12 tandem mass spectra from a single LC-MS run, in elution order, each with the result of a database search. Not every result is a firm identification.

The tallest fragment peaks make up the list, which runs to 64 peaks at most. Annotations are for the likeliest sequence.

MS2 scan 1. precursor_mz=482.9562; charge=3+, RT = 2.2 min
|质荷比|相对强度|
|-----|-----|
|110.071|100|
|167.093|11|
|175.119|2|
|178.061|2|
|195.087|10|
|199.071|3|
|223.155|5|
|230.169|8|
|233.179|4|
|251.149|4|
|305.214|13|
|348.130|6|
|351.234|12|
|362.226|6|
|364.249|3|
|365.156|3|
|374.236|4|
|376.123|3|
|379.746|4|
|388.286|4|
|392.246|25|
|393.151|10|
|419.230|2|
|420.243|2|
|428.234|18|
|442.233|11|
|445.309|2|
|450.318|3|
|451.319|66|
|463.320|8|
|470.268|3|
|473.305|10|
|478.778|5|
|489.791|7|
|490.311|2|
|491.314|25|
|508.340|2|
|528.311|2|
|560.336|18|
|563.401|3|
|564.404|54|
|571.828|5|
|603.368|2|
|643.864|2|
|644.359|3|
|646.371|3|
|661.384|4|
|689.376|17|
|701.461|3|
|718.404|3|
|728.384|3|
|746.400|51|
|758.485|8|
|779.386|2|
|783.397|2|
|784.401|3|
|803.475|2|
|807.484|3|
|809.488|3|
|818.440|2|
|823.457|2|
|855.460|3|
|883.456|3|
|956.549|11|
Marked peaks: 110.071 [imm H] | 167.093 [internal-GH-CO] | 195.087 [internal-GH] | 199.071 [internal-S[Dehydrated]E] | 223.155 [internal-HL-CO] | 251.149 [internal-HL] | 305.214 [cleaved tag] | 351.234 [y3++] | 364.249 [a1] | 379.746 [y4++] | 392.246 [b1] | 393.151 [internal-S[Dehydrated]EGH] | 442.233 [b6++] | 451.319 [y1] | 463.320 [a2] | 470.268 [y6-NH3++] | 473.305 [b2-H2O] | 478.778 [y6++] | 491.314 [b2] | 528.311 [y7++] | 560.336 [b3] | 564.404 [y2] | 661.384 [a4] | 689.376 [b4] | 701.461 [y3] | 718.404 [a5] | 728.384 [b5-H2O] | 746.400 [b5] | 758.485 [y4] | 855.460 [a6] | 883.456 [b6] | 956.549 [y6]
Leading candidate: [TMTpro]-SVS[Dehydrated]EGHLK[TMTpro] - leaning, 75%; else [TMTpro]-SVSE[Dehydrated]GHLK[TMTpro] - doubtful, 15%

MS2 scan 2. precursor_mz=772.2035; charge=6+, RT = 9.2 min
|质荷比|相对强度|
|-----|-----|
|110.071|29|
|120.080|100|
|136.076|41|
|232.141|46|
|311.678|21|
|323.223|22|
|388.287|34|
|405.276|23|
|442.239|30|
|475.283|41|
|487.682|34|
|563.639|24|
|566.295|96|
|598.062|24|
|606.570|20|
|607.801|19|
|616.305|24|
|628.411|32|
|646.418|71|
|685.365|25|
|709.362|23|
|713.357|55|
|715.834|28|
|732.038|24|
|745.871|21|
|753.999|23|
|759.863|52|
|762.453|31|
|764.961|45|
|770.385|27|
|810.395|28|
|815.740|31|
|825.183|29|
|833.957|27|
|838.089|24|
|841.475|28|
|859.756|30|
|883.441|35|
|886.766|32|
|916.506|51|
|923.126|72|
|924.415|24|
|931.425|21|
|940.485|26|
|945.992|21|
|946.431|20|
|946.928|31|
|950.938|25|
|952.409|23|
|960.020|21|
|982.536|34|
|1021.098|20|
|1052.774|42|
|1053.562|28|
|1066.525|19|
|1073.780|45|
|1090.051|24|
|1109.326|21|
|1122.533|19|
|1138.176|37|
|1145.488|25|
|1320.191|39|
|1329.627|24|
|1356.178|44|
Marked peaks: 110.071 [imm H] | 120.080 [imm F] | 232.141 [y2] | 566.295 [b2] | 628.411 [y6] | 646.418 [internal-GGVK[TMTpro]] | 685.365 [a3] | 713.357 [b3] | 815.740 [b17+++] | 916.506 [y8] | 940.485 [b6] | 1053.562 [y9] | 1090.051 [b15++] | 1329.627 [b19-NH3++]
Leading candidate: [TMTpro]-TC[Carbamidomethyl]FLGGVK[TMTpro]PEGHGDDHEMVNMEFTC[Carbamidomethyl]DHC[Carbamidomethyl]QGLIIGR with an M+3 precursor - fairly confident, 90%

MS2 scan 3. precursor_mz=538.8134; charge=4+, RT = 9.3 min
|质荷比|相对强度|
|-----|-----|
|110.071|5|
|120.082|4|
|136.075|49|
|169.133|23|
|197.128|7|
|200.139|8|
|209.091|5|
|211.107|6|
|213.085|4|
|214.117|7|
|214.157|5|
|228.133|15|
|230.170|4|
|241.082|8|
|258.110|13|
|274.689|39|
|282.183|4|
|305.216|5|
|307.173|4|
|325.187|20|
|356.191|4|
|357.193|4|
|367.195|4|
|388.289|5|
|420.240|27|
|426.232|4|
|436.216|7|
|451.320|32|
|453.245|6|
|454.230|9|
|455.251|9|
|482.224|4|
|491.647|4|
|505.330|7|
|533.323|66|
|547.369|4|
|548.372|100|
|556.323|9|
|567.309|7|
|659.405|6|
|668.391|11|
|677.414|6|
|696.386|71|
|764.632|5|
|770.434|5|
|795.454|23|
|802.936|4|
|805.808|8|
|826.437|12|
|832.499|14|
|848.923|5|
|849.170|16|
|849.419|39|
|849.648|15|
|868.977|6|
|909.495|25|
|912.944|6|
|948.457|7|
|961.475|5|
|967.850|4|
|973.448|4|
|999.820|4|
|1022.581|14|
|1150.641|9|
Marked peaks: 136.075 [imm Y] | 169.133 [internal-PV-CO] | 197.128 [internal-PV] | 200.139 [internal-NI-CO] | 214.117 [internal-VN] | 228.133 [internal-NI] | 258.110 [internal-QE] | 274.689 [y2++] | 305.216 [cleaved tag] | 325.187 [internal-QPV] | 356.191 [internal-NIQ] | 420.240 [b1] | 451.320 [y1] | 453.245 [internal-NIQP] | 454.230 [internal-PVQE] | 505.330 [a2] | 533.323 [b2] | 548.372 [y2] | 556.323 [y7-H2O++] | 659.405 [y3-H2O] | 668.391 [a3] | 677.414 [y3] | 696.386 [b3] | 795.454 [b4] | 909.495 [b5] | 1022.581 [b6] | 1150.641 [b7]
Leading candidate: [TMTpro]-DLYVNIQPVQEPK[TMTpro] with an M+1 precursor - confident, 99%

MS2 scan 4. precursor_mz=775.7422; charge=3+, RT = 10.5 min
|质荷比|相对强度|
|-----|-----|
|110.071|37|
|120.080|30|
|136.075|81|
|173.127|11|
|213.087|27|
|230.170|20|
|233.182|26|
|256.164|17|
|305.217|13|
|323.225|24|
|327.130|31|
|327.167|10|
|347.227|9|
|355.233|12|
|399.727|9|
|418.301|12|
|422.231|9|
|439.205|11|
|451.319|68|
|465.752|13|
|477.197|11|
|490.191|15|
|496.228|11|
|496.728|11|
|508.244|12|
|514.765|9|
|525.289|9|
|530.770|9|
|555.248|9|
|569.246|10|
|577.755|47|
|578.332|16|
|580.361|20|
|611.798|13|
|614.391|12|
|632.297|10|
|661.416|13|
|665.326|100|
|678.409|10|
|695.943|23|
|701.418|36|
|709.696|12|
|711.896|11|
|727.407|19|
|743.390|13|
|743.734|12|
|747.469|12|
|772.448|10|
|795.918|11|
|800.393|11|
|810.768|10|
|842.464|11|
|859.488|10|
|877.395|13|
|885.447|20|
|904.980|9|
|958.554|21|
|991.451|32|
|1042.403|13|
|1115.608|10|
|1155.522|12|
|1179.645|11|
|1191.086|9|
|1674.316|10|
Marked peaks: 136.075 [imm Y] | 305.217 [cleaved tag] | 327.130 [internal-NPD] | 451.319 [y1] | 490.191 [internal-PDNY] | 614.391 [y2] | 665.326 [b3] | 701.418 [y3] | 772.448 [y4] | 842.464 [y5-NH3] | 859.488 [y5] | 877.395 [b5] | 958.554 [y6] | 991.451 [b6]
Leading candidate: [TMTpro]-DMNPDNYLVVSASYK[TMTpro] with an M+1 precursor - confident, 99%

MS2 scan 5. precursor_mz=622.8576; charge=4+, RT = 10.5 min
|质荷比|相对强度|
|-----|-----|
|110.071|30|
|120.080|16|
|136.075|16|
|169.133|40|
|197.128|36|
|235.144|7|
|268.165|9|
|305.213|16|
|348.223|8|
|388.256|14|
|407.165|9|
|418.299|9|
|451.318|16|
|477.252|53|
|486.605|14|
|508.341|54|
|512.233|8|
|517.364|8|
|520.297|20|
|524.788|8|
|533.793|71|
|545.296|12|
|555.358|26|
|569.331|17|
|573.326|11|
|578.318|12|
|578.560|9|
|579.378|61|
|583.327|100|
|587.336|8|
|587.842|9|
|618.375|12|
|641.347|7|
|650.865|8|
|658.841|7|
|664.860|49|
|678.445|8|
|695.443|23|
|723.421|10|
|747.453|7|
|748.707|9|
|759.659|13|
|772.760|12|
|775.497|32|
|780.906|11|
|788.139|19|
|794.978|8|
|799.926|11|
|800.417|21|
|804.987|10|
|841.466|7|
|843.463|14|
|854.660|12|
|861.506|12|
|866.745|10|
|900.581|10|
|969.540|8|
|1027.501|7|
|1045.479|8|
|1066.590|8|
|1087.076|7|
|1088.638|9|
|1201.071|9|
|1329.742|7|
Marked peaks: 110.071 [imm H] | 136.075 [imm Y] | 169.133 [internal-PV-CO] | 197.128 [internal-PV] | 268.165 [internal-GIP] | 305.213 [cleaved tag] | 388.256 [y5++] | 407.165 [internal-HPGD] | 418.299 [b1] | 451.318 [y1] | 477.252 [b6++] | 508.341 [y2] | 512.233 [internal-PGDEL] | 524.788 [b7-H2O++] | 533.793 [b7++] | 555.358 [b2] | 579.378 [y3] | 583.327 [b8++] | 664.860 [b9++] | 678.445 [y4] | 775.497 [y5] | 800.417 [b12++] | 1066.590 [b7]
Leading candidate: [TMTpro]-LHPGDELVYVDGIPVAGK[TMTpro] with an M+1 precursor - confident, 99%

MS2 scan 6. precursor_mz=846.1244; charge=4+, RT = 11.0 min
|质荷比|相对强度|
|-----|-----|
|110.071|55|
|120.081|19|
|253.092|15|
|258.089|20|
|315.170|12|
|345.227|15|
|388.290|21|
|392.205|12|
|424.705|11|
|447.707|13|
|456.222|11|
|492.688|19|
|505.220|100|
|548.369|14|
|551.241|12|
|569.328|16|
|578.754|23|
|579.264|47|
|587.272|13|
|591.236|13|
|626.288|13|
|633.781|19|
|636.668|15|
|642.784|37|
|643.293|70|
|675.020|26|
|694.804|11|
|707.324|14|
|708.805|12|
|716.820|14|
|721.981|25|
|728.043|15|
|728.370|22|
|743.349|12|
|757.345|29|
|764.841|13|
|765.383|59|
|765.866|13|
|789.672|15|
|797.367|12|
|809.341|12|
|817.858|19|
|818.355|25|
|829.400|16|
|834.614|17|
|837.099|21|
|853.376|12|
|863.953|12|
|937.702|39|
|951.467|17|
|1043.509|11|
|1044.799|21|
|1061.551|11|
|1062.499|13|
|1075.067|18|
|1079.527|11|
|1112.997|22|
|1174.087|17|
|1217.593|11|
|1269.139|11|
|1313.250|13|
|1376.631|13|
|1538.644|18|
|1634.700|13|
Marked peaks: 110.071 [imm H] | 120.081 [imm F] | 345.227 [y3] | 447.707 [b4++] | 505.220 [b5++] | 578.754 [b6++] | 633.781 [b7-H2O++] | 642.784 [b7++] | 757.345 [b3] | 764.841 [b9++] | 951.467 [y8] | 1062.499 [y9-NH3] | 1079.527 [y9]
Leading candidate: [TMTpro]-YC[Carbamidomethyl]EHDFQMLFAPC[Carbamidomethyl]C[Carbamidomethyl]HQC[Carbamidomethyl]GEFIIGR with an M+2 precursor - tentative, 45%; else [TMTpro]-YC[Carbamidomethyl]EHDFQMLFAPC[Carbamidomethyl]C[Carbamidomethyl]HQ[Deamidated]C[Carbamidomethyl]GEFIIGR with an M+1 precursor - tentative, 40%; else [TMTpro]-YC[Carbamidomethyl]EHDFQ[Deamidated]MLFAPC[Carbamidomethyl]C[Carbamidomethyl]HQC[Carbamidomethyl]GEFIIGR with an M+1 precursor - doubtful, 5%

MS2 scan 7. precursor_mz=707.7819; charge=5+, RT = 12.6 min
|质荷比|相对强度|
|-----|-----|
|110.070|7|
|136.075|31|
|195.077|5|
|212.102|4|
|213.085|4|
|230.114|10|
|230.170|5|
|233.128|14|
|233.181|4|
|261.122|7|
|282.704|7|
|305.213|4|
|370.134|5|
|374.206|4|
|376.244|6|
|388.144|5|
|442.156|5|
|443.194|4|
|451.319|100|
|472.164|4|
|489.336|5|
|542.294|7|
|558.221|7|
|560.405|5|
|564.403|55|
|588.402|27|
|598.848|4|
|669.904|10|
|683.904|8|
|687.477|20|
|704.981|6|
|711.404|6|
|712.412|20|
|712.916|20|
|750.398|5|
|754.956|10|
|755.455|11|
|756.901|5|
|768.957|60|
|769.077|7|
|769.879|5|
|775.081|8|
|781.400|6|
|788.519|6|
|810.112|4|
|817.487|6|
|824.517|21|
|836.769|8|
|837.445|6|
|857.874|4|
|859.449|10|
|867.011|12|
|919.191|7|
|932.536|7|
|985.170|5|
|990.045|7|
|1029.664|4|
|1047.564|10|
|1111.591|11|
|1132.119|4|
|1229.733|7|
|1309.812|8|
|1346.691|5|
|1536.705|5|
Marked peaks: 110.070 [imm H] | 136.075 [imm Y] | 212.102 [internal-QT-H2O] | 213.085 [internal-DP] | 230.114 [internal-QT] | 233.128 [internal-PY-CO] | 261.122 [internal-PY] | 282.704 [y2++] | 305.213 [cleaved tag] | 374.206 [internal-PYI] | 376.244 [b1] | 388.144 [internal-QGSD] | 443.194 [internal-PVMD] | 451.319 [y1] | 489.336 [b2] | 542.294 [y7++] | 558.221 [internal-PVMDD] | 560.405 [a3] | 564.403 [y2] | 588.402 [b3] | 683.904 [b10++] | 687.477 [b4] | 712.412 [b11++] | 712.916 [b11++ M+1] | 768.957 [b12++] | 769.879 [y11-NH3++] | 788.519 [b5] | 817.487 [b13++] | 824.517 [y4] | 867.011 [b14++] | 932.536 [b15++] | 990.045 [b16++] | 1029.664 [b7] | 1047.564 [b17++] | 1111.591 [b18++] | 1229.733 [b9] | 1346.691 [b23-H2O++]
Leading candidate: [TMTpro]-ALVVTIQEAHGLPVMDDQTQGSDPYIK[TMTpro] with an M+1 precursor - confident, 99%

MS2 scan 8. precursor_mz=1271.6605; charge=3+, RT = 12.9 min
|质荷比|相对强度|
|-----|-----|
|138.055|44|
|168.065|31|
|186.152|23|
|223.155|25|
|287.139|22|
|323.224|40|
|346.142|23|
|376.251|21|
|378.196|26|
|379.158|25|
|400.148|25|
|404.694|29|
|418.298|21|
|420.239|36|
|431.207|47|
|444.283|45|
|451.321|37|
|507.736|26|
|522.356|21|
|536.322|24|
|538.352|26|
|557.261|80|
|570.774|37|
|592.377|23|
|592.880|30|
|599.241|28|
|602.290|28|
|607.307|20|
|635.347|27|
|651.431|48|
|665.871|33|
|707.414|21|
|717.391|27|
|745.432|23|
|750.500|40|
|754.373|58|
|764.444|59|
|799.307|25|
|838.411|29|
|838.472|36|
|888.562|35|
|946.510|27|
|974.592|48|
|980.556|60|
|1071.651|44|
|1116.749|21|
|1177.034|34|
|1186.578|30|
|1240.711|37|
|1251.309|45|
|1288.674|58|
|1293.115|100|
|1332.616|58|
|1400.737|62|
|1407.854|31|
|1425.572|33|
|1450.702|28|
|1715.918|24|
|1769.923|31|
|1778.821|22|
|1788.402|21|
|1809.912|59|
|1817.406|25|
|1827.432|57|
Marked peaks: 376.251 [b1] | 444.283 [y5++] | 451.321 [y1] | 536.322 [y7++] | 538.352 [y2] | 592.377 [a3] | 592.880 [y8++] | 651.431 [y3] | 707.414 [b4] | 750.500 [y4] | 764.444 [b5] | 974.592 [y6] | 1071.651 [y7]
Leading candidate: [TMTpro]-AMLSGPGQFAENETN[Deamidated]EVNFREIPSHVLSK[TMTpro] with an M+2 precursor - doubtful, 35%; else [TMTpro]-AMLSGPGQFAEN[Deamidated]ETNEVNFREIPSHVLSK[TMTpro] with an M+2 precursor - doubtful, 25%; else [TMTpro]-AMLSGPGQFAENETNEVN[Deamidated]FREIPSHVLSK[TMTpro] with an M+2 precursor - doubtful, 10%; else [TMTpro]-AMLSGPGQ[Deamidated]FAENETNEVNFREIPSHVLSK[TMTpro] with an M+2 precursor - doubtful, 10%; else something else - doubtful, 20%

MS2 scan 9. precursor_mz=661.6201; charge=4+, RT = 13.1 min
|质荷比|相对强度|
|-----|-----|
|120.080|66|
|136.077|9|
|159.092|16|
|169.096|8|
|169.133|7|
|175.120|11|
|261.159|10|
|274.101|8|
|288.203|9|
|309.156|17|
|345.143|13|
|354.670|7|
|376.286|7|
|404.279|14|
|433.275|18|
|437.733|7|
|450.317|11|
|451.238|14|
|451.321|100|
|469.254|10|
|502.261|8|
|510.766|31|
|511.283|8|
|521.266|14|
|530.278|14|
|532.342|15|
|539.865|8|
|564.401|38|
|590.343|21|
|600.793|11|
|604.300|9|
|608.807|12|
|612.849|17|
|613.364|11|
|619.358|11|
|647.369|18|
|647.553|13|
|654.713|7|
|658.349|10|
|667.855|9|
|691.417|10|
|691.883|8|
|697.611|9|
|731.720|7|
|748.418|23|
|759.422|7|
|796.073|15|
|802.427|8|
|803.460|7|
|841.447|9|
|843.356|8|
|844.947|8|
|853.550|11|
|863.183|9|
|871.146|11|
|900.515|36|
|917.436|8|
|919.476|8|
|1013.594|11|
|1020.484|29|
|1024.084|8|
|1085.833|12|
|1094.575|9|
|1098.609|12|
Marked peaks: 120.080 [imm F] | 274.101 [internal-DTG] | 345.143 [internal-ASDA] | 433.275 [b1] | 451.321 [y1] | 532.342 [b2] | 564.401 [y2] | 590.343 [y9-H2O++] | 647.369 [b3] | 658.349 [b10-H2O++] | 748.418 [b4] | 759.422 [b12++] | 853.550 [y5]
Leading candidate: [TMTpro]-QVDTGN[Deamidated]TGRVLASDAAAFLK[TMTpro] - leaning, 80%; else [TMTpro]-QVDTGNTGRVLASDAAAFLK[TMTpro] with an M+1 precursor - doubtful, 10%

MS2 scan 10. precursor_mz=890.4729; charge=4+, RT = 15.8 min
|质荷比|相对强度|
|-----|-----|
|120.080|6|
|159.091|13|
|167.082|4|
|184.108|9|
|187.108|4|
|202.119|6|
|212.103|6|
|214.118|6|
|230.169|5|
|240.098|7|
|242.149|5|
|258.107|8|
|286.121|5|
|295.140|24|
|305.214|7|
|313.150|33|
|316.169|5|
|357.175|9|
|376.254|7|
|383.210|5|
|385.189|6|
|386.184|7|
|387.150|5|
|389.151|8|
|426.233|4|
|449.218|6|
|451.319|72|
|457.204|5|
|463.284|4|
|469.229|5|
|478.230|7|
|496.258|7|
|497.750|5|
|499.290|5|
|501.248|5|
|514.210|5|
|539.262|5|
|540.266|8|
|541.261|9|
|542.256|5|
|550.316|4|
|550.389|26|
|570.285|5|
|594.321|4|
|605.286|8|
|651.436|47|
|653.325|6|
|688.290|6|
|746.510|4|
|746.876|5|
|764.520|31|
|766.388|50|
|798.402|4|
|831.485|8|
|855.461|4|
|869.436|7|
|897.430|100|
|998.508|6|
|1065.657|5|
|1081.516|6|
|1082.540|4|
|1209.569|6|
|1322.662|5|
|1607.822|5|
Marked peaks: 159.091 [imm W] | 187.108 [internal-SV] | 214.118 [internal-VN] | 242.149 [internal-QI] | 295.140 [internal-PSQ-H2O] | 305.214 [cleaved tag] | 313.150 [internal-PSQ] | 357.175 [internal-DQL] | 376.254 [b1] | 426.233 [internal-PSQI] | 451.319 [y1] | 457.204 [internal-NVDQ] | 463.284 [b2] | 550.316 [b3] | 550.389 [y2] | 651.436 [y3] | 746.510 [y4-H2O] | 764.520 [y4] | 766.388 [b5] | 869.436 [a6] | 897.430 [b6] | 1065.657 [y7] | 1081.516 [b8] | 1209.569 [b9] | 1322.662 [b10] | 1607.822 [b13]
Leading candidate: [TMTpro]-ASSTDMPSQISVVNVDQLWEDSVLTVK[TMTpro] with an M+2 precursor - confident, 98%

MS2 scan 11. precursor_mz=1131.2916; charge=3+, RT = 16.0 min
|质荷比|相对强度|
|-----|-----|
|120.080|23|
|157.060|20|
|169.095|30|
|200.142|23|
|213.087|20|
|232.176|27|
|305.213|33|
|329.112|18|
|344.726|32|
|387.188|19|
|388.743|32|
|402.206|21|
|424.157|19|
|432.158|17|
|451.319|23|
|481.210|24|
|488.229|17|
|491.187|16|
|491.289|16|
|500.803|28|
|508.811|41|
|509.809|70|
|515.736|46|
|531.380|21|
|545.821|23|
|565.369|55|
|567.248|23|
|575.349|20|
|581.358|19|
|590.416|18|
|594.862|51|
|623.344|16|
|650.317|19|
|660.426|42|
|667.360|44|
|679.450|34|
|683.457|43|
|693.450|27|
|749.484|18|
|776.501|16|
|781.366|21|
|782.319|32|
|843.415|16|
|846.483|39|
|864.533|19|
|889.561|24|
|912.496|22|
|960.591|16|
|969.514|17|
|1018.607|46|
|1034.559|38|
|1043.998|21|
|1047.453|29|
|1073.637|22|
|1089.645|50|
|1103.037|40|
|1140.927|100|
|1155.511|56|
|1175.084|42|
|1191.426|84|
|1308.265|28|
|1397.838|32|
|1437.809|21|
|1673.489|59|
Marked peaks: 305.213 [cleaved tag] | 451.319 [y1] | 531.380 [b2] | 693.450 [y3] | 889.561 [b6] | 1018.607 [b7] | 1089.645 [b8] | 1397.838 [b11-H2O]
Leading candidate: [TMTpro]-LLTGSLEAVQVQVDNLQNLQDDLEK[TMTpro] with an M+1 precursor - fairly confident, 85%; else something else - doubtful, 15%

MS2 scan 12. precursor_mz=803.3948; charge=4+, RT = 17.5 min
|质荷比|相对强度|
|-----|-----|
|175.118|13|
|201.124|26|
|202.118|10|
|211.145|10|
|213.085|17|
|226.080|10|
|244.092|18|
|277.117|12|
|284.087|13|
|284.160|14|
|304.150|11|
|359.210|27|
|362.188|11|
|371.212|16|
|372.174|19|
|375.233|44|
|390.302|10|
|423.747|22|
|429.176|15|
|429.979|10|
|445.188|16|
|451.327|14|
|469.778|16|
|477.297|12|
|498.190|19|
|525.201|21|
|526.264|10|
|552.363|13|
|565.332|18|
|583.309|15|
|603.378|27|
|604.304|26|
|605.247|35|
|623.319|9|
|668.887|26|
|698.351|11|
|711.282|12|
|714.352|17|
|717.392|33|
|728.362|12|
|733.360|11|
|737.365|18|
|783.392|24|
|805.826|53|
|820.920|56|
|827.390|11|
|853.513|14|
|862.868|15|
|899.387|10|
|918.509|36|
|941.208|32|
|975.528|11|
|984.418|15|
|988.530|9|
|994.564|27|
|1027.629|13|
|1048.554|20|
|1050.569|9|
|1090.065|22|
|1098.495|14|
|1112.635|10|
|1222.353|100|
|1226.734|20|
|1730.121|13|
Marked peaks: 175.118 [y1] | 375.233 [y3] | 477.297 [b2] | 565.332 [y10++] | 604.304 [y5] | 717.392 [y6] | 1112.635 [y10-NH3]
Leading candidate: [TMTpro]-ATEC[Carbamidomethyl]C[Carbamidomethyl]GNQAAGNDALQDVLSLLNDLSR with an M+1 precursor - tentative, 60%; else something else - tentative, 40%

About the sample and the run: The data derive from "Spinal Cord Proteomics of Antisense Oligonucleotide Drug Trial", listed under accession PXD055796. Sample origin: Homo sapiens. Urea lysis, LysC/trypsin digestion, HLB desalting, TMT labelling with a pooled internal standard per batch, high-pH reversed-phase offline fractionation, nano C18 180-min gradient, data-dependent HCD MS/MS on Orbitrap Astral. The sample: run type: fraction series; material: spinal cord tissue; extract: high-pH reversed-phase peptide fraction; fraction: 87. Peptides were generated by digestion with trypsin. Recorded with HCD fragmentation (instrument: Orbitrap Astral).